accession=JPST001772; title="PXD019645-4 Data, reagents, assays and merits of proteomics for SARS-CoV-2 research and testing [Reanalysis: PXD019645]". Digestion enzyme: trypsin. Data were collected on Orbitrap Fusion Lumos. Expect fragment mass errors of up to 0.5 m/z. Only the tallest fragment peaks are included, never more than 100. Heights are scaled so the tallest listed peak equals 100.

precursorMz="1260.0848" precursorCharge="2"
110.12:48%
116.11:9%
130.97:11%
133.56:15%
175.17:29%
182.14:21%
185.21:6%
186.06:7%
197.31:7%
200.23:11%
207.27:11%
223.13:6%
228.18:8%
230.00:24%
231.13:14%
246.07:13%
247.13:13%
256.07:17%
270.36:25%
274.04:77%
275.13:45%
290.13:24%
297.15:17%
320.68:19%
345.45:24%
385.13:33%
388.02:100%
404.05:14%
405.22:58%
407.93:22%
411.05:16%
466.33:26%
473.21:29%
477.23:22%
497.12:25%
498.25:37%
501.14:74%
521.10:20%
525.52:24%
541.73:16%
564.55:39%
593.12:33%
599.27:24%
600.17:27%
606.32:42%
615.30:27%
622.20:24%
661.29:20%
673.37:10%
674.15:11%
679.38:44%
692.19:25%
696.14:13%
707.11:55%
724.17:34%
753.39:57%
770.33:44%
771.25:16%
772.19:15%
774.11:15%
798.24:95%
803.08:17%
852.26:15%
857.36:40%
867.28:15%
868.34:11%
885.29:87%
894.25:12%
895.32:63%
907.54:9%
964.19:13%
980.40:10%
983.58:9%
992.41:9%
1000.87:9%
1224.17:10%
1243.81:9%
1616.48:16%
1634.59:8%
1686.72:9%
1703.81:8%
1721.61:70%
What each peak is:
- y1, 175.17
- y5, 606.32
- y7, 895.32
- y14, 1634.59
- y15, 1721.61
- b2, 274.04
- b3, 388.02
- b4, 501.14
- b5, 661.29
- b6, 798.24
- b7, 885.29
- y15-H2O, 1703.81
- b2-H2O, 256.07
- b7-H2O, 867.28
- b8-H2O, 980.40
- a2, 246.07
- a4, 473.21
- H immonium, 110.12
Top hit: IC[+57.0215]NIC[+57.0215]HSLLIQGQSC[+57.0215]ETC[+57.0215]GIR, probability 99%
Modifications: carbamidomethylation on C2, carbamidomethylation on C5, carbamidomethylation on C15 and carbamidomethylation on C18
Molecular formula: C101H171N33O34S4
Calculated monoisotopic mass: 2518.1549 Da
Intensity explained: 38%
Neutral mass: 2518.155 Da
Order taken from the database: I1-C2, L8-S14, C15-E16, T17-I20